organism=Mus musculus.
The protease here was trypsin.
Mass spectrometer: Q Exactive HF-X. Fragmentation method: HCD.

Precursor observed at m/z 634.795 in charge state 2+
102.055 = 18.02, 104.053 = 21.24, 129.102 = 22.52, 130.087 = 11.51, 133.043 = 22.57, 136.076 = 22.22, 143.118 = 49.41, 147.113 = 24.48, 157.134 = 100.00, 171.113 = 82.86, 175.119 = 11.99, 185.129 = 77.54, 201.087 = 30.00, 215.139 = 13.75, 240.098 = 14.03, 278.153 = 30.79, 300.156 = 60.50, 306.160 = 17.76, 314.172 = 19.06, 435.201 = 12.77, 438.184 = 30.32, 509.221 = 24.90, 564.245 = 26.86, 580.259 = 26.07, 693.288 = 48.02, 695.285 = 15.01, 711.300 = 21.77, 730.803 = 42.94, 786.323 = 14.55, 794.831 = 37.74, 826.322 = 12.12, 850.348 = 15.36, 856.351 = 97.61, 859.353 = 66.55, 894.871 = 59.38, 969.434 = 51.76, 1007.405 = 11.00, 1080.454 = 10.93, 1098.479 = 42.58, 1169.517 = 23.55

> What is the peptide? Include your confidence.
{"VAELYEEEMR": "very strong, 99%"}

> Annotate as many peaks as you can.
856.351 y6
171.113 b2
300.156 b3
969.434 y7
143.118 a2
693.288 y5
1098.479 y8
201.087 int. AE
564.245 y4
1169.517 y9
136.076 imm Y
104.053 imm M
314.172 int. AEL
102.055 imm E
306.160 y2
435.201 y3
175.119 y1

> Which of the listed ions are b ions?
b2 and b3.